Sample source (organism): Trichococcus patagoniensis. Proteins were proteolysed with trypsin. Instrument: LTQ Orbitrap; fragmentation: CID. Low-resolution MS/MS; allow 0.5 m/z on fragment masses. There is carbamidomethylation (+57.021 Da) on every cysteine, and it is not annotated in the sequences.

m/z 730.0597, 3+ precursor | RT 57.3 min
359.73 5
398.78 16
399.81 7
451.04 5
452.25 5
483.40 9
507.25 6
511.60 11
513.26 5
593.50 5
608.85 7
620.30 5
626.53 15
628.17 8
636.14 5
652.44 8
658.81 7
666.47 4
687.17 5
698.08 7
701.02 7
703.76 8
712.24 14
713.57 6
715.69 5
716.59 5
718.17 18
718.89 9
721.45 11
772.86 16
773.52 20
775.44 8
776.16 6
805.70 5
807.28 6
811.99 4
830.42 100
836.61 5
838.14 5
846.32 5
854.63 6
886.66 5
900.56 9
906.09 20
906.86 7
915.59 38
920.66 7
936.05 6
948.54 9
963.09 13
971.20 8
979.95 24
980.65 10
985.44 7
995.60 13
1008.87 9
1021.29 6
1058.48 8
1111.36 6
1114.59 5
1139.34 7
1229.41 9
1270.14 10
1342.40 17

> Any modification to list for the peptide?
No, none.

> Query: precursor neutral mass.
Neutral mass: 2187.157 Da; formula: (m/z − 1.00728) × 3.

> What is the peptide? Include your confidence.
QTEGLDDLMATLAKVVAGEVK [99%]

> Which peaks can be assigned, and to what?
ion	m/z
y9	900.56
y10^2	507.25
y11	1114.59
y12^2	593.50
y13^2	658.81
y14^2	715.69
y15^2	772.86
y16^2	830.42
y18^2	915.59
y19^2	979.95
y10-H2O	995.60
b9-H2O	985.44
b19-H2O^2	963.09

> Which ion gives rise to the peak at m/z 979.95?
It is y19^2 at m/z 979.95: the last 19 residues (EGLDDLMATLAKVVAGEVK), charge 2+.

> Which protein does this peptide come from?
Ferrous iron transport protein B (C8U37_10876, A0A2T5IL21), residues 158 to 178.

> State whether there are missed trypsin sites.
1, on the C-terminal side of K14.